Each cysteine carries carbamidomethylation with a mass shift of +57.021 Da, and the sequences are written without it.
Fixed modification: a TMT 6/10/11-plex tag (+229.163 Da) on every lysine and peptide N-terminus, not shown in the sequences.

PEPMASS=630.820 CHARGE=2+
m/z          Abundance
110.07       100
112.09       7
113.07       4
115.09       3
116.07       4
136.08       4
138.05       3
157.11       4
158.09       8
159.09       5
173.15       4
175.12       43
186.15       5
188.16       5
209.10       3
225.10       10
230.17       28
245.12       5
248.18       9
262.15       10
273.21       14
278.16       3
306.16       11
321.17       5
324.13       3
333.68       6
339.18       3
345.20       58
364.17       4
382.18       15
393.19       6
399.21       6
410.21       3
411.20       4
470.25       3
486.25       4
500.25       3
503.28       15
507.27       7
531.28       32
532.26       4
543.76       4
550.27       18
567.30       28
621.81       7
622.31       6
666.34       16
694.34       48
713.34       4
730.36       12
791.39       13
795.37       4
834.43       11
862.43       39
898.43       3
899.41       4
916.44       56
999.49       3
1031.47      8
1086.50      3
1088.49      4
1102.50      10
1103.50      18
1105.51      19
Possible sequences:
#1 DWYPAHSR - 99%
Molecular formula: C55[13C]4H82N15[15N]O15
Monoisotopic mass: 1259.6250 Da
Explained intensity: 80%
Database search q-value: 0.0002
From protein: Heat shock protein beta-1 (Hspb1, P14602)
Protein positions: 21-28
Species: Mus musculus
Precursor neutral mass: 1259.625 Da
Order not fixed by the main ion series: none
Peak assignments: 175.12: y1, 262.15: y2, 399.21: y3, 470.25: y4, 567.30: y5, 730.36: y6, 916.44: y7, 345.20: b1, 531.28: b2, 694.34: b3, 791.39: b4, 862.43: b5, 999.49: b6, 500.25: b6++, 543.76: b7++, 157.11: y1-H2O, 158.09: y1-NH3, 245.12: y2-NH3, 382.18: y3-NH3, 550.27: y5-NH3, 713.34: y6-NH3, 898.43: y7-H2O, 899.41: y7-NH3, 503.28: a2, 666.34: a3, 834.43: a5, 621.81: parent-H2O++, 622.31: parent-NH3++, 209.10: internal AH, 225.10: internal HS, 306.16: internal PAH, 393.19: internal PAHS, 110.07: Imm-H, 112.09: Imm-R-NH3, 136.08: Imm-Y, 159.09: Imm-W, 230.17: intact tag

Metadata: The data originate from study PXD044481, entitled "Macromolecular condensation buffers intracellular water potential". The sample originates from Mus musculus. Experimental condition: material: primary lung fibroblasts; tmt channels: control, hypoosmotic, hyperosmotic, low temperature, high temperature (duplicates) mixed in one run. The peptides result from digestion with trypsin. Instrument and fragmentation method: Q Exactive, HCD.